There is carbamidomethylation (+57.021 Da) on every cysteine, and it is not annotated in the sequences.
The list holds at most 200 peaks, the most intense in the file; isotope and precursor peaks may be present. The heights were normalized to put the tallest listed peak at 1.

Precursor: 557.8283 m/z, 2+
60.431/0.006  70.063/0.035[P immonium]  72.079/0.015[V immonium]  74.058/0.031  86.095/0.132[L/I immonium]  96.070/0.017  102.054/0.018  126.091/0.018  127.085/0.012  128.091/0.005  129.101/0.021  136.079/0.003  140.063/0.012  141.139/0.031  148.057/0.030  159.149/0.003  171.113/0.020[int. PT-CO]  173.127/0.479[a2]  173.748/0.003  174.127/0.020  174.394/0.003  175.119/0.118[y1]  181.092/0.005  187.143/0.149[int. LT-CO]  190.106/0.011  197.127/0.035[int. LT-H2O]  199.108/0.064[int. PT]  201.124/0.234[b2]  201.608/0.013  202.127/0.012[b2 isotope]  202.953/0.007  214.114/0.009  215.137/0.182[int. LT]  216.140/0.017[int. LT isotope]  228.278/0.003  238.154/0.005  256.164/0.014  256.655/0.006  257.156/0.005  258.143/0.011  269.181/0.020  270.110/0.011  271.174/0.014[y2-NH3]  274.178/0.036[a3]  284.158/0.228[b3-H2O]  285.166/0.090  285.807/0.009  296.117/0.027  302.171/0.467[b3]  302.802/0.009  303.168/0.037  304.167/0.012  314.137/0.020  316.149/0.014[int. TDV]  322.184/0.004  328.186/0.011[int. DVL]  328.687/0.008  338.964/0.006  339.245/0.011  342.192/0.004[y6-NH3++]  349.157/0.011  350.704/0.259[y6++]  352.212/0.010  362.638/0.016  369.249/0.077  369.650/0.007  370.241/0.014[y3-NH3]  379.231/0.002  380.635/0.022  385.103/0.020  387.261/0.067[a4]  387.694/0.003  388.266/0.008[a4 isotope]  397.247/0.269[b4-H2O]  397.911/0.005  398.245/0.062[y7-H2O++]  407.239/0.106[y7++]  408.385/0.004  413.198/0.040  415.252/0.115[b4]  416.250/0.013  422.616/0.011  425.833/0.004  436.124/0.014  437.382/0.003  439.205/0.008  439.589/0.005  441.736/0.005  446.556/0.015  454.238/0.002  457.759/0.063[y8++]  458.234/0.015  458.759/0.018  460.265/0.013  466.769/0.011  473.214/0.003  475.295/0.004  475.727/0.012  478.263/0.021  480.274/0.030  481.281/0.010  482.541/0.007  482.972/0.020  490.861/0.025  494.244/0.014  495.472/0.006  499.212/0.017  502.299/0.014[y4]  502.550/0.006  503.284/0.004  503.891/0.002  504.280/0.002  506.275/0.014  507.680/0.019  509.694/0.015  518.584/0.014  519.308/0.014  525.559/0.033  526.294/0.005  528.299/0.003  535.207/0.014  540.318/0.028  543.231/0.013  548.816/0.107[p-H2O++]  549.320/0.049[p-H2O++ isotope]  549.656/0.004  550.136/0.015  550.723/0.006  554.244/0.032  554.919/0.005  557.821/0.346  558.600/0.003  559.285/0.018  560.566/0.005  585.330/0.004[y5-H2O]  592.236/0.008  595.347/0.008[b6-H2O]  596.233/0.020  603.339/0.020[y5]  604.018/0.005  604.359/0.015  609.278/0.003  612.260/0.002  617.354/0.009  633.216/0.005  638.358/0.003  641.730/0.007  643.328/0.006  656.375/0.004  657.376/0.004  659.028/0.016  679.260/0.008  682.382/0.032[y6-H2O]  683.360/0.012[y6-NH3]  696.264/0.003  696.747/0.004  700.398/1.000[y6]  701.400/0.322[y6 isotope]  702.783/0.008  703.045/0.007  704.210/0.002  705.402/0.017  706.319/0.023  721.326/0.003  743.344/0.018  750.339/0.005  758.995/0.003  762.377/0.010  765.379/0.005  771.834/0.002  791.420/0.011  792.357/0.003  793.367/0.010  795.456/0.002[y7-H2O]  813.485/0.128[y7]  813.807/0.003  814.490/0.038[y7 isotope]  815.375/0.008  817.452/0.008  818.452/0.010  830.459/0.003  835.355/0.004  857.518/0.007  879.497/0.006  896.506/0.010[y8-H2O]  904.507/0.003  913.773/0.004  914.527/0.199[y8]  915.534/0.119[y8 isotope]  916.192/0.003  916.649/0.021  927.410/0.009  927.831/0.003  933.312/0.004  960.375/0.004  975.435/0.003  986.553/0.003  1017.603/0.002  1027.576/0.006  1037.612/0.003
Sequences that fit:
- SLTLPTDVLR | 99%
Mods: none; Calculated mass: 1113.6394 Da; Intensity explained: 72%; Backbone bonds with an ion: 6 of 9; Source protein: Heat-shock protein Hsp20 (hsp20, I3R1P1); Protein positions: 95-104; Protein's organism: Haloferax mediterranei; Observed mass: 1113.642 Da; Order not shown by the fragments: S1-L2, D7-L9

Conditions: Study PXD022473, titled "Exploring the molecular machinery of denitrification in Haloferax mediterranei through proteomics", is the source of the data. Sample species: Haloferax mediterranei ATCC 33500. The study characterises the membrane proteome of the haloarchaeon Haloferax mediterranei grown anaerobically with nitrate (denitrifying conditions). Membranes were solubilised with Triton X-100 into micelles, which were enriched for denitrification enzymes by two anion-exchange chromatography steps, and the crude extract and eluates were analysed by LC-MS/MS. Sample details: strain: R-4 (ATCC 33500); material: membrane fraction (detergent micelles); genotype: wild type; treatment: anaerobic with 50 mM nitrate (denitrifying); time: 6 days anaerobic incubation; medium: 20% salt water with 0.5% yeast extract; extract: Triton X-100 solubilised membrane proteins; method: reversed-phase peptide LC, positive ESI QTOF, Auto MS/MS. Digested with trypsin. Frag. method: CID.